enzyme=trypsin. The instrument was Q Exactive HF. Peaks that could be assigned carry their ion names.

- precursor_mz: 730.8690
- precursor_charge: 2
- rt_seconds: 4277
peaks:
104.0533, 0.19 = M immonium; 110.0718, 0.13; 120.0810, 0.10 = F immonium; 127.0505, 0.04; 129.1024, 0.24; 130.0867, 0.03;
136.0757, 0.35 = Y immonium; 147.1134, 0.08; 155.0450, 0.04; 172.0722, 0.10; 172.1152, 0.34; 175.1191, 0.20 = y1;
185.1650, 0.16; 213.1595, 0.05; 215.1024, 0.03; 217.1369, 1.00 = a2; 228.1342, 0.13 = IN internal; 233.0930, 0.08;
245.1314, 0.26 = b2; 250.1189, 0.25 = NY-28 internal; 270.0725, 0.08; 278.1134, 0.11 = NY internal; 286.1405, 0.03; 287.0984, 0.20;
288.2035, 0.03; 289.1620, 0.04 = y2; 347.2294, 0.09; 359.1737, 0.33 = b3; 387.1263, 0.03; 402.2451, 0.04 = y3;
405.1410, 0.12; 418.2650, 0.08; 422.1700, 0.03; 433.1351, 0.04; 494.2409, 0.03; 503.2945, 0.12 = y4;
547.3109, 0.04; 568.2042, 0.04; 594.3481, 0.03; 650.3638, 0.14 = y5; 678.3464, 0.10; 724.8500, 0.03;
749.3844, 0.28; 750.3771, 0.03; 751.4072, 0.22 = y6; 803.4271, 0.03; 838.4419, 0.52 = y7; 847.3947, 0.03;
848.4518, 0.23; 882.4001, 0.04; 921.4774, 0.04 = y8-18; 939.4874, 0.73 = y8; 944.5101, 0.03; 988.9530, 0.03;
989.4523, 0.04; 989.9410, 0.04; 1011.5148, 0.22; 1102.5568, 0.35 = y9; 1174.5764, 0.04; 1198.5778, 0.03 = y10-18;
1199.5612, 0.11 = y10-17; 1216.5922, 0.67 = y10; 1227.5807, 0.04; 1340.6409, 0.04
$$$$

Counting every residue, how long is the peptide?
Number of residues: 12.

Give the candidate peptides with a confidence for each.
MINYTSTFTLNR
Confidence: 90%
Another precursor seems to contribute: GNDYYVAMEASLK/2 at m/z 730.84, with 147.1134 [y1], 172.0722 [b2], 287.0984 [b3], 347.2294 [y3], 418.2650 [y4], 547.3109 [y5], 678.3464 [y6], 749.3844 [y7], 848.4518 [y8], 1011.5148 [y9], 1174.5764 [y10]